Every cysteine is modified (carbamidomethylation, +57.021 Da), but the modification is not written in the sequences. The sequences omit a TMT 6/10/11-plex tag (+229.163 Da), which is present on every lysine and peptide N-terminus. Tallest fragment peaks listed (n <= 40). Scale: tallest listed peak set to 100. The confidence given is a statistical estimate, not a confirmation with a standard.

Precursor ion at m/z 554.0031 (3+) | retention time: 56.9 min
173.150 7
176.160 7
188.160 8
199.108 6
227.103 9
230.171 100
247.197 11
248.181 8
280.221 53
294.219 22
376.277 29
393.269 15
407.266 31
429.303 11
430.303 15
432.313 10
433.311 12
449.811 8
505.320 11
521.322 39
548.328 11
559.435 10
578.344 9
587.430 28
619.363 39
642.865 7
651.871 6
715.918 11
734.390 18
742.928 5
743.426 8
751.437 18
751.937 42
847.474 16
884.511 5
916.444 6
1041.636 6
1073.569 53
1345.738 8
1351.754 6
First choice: KPELDNEK
Conf.: very strong, 99%
Formula: C65[13C]12H129N14[15N]3O22
Calculated mass: 1658.9812 Da
Intensity explained: 61%
What each peak is:
173.150 7 ?
176.160 7 ?
188.160 8 ?
199.108 6 internal PE-CO
227.103 9 internal PE
230.171 100 intact tag
247.197 11 ?
248.181 8 ?
280.221 53 ?
294.219 22 b(1)++
376.277 29 y(1)
393.269 15 ?
407.266 31 b(3)++
429.303 11 ?
430.303 15 ?
432.313 10 ?
433.311 12 ?
449.811 8 ?
505.320 11 y(2)
521.322 39 b(5)++
548.328 11 precursor-NH3+++
559.435 10 a(1)
578.344 9 b(6)++
587.430 28 b(1)
619.363 39 y(3)
642.865 7 b(7)++
651.871 6 ?
715.918 11 ?
734.390 18 y(4)
742.928 5 ?
743.426 8 ?
751.437 18 ?
751.937 42 ?
847.474 16 y(5)
884.511 5 ?
916.444 6 ?
1041.636 6 b(5)
1073.569 53 y(7)
1345.738 8 ?
1351.754 6 ?

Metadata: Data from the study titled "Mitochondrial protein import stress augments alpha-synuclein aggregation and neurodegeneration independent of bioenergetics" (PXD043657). organism=Mus musculus. Conditions of this sample: material: spinal cord, Triton X-100 insoluble fraction; extract: 0.5% Triton X-100 insoluble fraction. The protease used was trypsin. Spectrometer: Orbitrap Fusion Lumos.